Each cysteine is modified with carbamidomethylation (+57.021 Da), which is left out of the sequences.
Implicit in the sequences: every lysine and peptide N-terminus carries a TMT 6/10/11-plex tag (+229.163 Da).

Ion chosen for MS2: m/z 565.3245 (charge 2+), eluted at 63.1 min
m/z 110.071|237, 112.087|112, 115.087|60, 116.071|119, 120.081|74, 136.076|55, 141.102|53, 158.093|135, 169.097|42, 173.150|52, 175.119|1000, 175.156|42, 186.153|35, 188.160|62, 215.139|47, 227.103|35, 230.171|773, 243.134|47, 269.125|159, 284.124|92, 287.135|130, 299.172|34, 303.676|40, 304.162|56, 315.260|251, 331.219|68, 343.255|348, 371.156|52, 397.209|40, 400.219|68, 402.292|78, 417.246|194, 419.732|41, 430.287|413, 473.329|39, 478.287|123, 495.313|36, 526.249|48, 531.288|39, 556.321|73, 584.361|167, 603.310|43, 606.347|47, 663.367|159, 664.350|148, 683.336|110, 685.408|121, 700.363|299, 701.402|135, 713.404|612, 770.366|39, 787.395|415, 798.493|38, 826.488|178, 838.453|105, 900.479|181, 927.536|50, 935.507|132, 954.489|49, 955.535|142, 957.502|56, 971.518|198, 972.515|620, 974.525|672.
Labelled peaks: y1 175.119; intact tag 230.171; b5 713.404; y7 787.395; b2 430.287; b1 343.255; y6 700.363; a1 315.260; y3 417.246; b6 826.488; b4 584.361; b7 955.535; y1-NH3 158.093; y2-NH3 287.135; a5 685.408; immonium R-NH3 112.087; y6-NH3 683.336; internal PGE 284.124; a2 402.292; p-H2O++ 556.321; y3-NH3 400.219; y2 304.162; internal SPGE 371.156; a7 927.536; internal PGELE 526.249; internal EL 243.134; internal EL-CO 215.139; y5 603.310; internal PGEL 397.209; y7-NH3 770.366; a6 798.493
Peptide matches:
1. LSPGELER (99%)
Calculated monoisotopic mass: 1128.6342 Da
Mass error: +0.2 ppm
Backbone bonds with an ion: 7 of 7
From protein: Allophycocyanin alpha chain (apcA, P06112)
Location: 18-25
Organism: Synechococcus sp.
Peptide ends: one end was not made by the enzyme
Stretches of unproven order: none

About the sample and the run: The sample was sourced from Synechococcus elongatus PCC 7942 = FACHB-805. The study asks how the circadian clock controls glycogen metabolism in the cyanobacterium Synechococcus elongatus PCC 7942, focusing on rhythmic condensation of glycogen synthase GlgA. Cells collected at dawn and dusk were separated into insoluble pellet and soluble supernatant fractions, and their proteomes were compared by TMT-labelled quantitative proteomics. Recorded for this sample: strain: PCC 7942; time: dawn; extract: soluble supernatant fraction. Proteins were cut into peptides with trypsin. Acquisition: HCD on Orbitrap Fusion Lumos.